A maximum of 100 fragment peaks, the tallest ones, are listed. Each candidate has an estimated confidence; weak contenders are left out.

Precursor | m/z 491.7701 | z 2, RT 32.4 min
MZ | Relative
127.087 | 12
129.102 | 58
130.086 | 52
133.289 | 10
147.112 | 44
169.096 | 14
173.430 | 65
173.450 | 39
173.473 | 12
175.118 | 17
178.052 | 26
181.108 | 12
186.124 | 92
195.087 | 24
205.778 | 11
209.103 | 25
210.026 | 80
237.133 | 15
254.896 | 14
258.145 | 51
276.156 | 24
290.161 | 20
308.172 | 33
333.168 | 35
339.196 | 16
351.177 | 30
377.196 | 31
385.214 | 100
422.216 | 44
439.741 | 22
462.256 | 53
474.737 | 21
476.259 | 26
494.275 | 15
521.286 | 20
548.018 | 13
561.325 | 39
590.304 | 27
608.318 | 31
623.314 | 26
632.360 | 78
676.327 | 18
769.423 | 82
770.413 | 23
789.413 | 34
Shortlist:
* NVHAVSVEK - high, 99%
Chemical formula: C42H71N13O14
Intensity explained: 61%
Bonds covered: 7 of 8
Protein's organism: Mus musculus
Neutral mass: 981.526 Da
Matched peaks: y1-H2O = 129.102 | y1-NH3 = 130.086 | y1 = 147.112 | int. HA-CO = 181.108 | a2 = 186.124 | int. HA = 209.103 | int. VH = 237.133 | y2-H2O = 258.145 | y2 = 276.156 | y6-NH3²⁺ = 308.172 | b3-H2O = 333.168 | b3 = 351.177 | y7²⁺ = 385.214 | b4 = 422.216 | y4 = 462.256 | b5 = 521.286 | y5 = 561.325 | b6-H2O = 590.304 | b6 = 608.318 | y6 = 632.360 | y7 = 769.423

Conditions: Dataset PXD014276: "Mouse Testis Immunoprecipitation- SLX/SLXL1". Organism(s): Mus musculus. Experimental condition: material: testis lysate; treatment: SLX/SLXL1 antibody immunoprecipitation. Protein digestion was performed with trypsin. Spectra were acquired by HCD fragmentation.